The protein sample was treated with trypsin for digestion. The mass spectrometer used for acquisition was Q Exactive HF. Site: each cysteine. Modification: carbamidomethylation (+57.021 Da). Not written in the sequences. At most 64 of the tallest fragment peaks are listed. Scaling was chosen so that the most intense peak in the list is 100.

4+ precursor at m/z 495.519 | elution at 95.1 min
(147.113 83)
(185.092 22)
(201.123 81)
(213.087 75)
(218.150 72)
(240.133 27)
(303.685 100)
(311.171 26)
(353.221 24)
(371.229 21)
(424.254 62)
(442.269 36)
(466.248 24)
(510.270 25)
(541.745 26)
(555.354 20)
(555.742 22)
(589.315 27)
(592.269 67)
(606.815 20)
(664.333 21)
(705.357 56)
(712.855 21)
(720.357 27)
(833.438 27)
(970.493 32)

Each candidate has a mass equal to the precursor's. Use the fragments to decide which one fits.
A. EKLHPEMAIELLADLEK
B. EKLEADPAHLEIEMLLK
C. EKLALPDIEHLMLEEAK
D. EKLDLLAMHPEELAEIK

Answer: C, EKLALPDIEHLMLEEAK.

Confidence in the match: very strong
Fragment ions:
147.11 y1
185.09 int PD-CO
201.12 y2-NH3
213.09 int PD
218.15 y2
240.13 b2-H2O
353.22 b3-H2O
371.23 b3
424.25 b4-H2O
442.27 b4
555.35 b5
589.32 y5
592.27 int PDIEH
606.82 y10²⁺
664.33 y11²⁺
705.36 int PDIEHL
712.86 y12²⁺
720.36 y6
833.44 y7
970.49 y8